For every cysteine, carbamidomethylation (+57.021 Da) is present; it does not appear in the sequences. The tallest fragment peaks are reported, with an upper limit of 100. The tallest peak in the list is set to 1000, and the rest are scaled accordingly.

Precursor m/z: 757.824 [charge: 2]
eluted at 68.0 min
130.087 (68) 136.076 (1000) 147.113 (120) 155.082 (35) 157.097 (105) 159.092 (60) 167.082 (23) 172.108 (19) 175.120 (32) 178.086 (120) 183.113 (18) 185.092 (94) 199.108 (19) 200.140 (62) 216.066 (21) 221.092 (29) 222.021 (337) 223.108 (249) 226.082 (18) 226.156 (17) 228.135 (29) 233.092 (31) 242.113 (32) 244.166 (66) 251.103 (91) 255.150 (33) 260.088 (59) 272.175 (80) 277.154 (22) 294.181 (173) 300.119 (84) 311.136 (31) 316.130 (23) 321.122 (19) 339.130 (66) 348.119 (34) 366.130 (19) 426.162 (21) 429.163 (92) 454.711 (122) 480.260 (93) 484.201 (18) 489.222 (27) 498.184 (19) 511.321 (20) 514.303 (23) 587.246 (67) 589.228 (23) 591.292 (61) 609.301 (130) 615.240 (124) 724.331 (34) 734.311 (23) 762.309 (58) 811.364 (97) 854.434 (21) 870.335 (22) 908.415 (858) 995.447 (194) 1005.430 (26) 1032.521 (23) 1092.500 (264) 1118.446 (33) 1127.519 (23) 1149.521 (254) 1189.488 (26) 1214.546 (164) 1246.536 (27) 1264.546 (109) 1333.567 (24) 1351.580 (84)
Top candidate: YSDGPSPSDEWFK
Conf.: 99%
PTMs: none | Theoretical neutral mass: 1513.6361 Da | Share of listed intensity explained: 77% | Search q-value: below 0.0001 | Source protein: Haloalkane dehalogenase (KK1_000788, A0A151SID7) | Location: 79-91 | Organism: Cajanus cajan | Neutral mass: 1513.633 Da
Explained peaks: {"y1": 147.113, "y2": 294.181, "y3": 480.260, "y4": 609.301, "y5": 724.331, "y6": 811.364, "y7": 908.415, "y7(2+)": 454.711, "y8": 995.447, "y9": 1092.500, "y10": 1149.521, "y11": 1264.546, "y12": 1351.580, "b2": 251.103, "b3": 366.130, "y1-17": 130.087, "y2-17": 277.154, "y4-18": 591.292, "y8-18(2+)": 489.222, "y11-18": 1246.536, "y12-18": 1333.567, "b2-18": 233.092, "b3-18": 348.119, "b6-18": 589.228, "a2": 223.108, "internal GP": 155.082, "internal PS-28": 157.097, "internal PS-18": 167.082, "internal PS": 185.092, "internal GPS": 242.113, "internal SDG": 260.088, "internal PSD": 300.119, "internal EW": 316.130, "internal PSDE": 429.163, "internal PSPSD": 484.201, "internal PSDEW": 615.240, "internal PSDEWF": 762.309, "immonium Y": 136.076, "immonium W": 159.092}

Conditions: Derived from Cajanus cajan. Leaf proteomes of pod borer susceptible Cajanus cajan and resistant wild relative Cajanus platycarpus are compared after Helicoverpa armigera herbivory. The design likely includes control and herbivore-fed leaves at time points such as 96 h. Sample conditions: material: leaf. Enzyme used for proteolysis: trypsin. Analysis was carried out on Q Exactive HF.